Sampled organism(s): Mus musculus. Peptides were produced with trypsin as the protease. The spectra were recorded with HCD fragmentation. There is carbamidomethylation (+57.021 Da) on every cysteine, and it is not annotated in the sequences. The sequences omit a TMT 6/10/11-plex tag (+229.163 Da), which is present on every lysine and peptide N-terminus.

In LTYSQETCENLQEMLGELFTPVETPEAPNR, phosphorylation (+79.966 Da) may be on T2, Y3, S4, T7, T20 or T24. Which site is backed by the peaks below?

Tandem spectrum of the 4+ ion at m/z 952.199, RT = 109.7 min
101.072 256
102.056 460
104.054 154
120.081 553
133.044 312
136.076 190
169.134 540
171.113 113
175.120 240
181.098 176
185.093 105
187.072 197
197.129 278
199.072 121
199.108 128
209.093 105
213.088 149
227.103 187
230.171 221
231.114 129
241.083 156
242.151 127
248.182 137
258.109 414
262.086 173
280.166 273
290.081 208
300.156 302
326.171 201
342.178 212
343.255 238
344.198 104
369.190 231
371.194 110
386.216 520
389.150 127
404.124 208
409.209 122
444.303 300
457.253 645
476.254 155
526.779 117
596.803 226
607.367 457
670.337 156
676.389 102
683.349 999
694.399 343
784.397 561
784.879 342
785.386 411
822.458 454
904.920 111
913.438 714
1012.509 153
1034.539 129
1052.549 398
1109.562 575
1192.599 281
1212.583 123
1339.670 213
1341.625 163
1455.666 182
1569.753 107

Site assignment: T20 (LTYSQETCENLQEMLGELFT(ph)PVETPEAPNR). The signal assigned to y7 at 784.397, y8 at 913.438 and y10 at 1109.562 is compatible with T20 and not with T24. Supporting ion data: b7 at 1052.549, b9 at 1341.625 and b10 at 1455.666. Fit: T20, not T7. Compatible with b4 at 694.399, b5 at 822.458 and b7 at 1052.549: T20. Not compatible: S4.

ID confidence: 0.99
Labelled peaks: 101.072 (immonium Q), 102.056 (immonium E), 104.054 (immonium M), 120.081 (immonium F), 133.044 (immonium C(cam)), 136.076 (immonium Y), 169.134 (internal-PV-CO), 171.113 (internal-LG), 175.120 (y1), 181.098 (internal-TP-H2O), 187.072 (internal-GE), 197.129 (internal-PV), 199.108 (internal-TP), 209.093 (internal-PE-H2O), 227.103 (internal-PE), 230.171 (intact tag), 242.151 (internal-LQ), 258.109 (internal-QE), 262.086 (internal-TC), 290.081 (internal-CE), 300.156 (internal-LGE), 326.171 (internal-PVE), 342.178 (y6^2+), 343.255 (b1), 369.190 (y3-NH3), 371.194 (internal-LQE), 386.216 (y3), 389.150 (internal-QEM), 404.124 (internal-CEN), 444.303 (b2), 457.253 (y4), 596.803 (y11-H3PO4^2+), 607.367 (b3), 670.337 (y12-H3PO4^2+), 676.389 (b4-H2O), 683.349 (y6), 694.399 (b4), 784.397 (y7), 822.458 (b5), 913.438 (y8), 1012.509 (y9), 1034.539 (b7-H2O), 1052.549 (b7), 1109.562 (y10), 1192.599 (y11-H3PO4), 1212.583 (b8), 1339.670 (y12-H3PO4), 1341.625 (b9), 1455.666 (b10)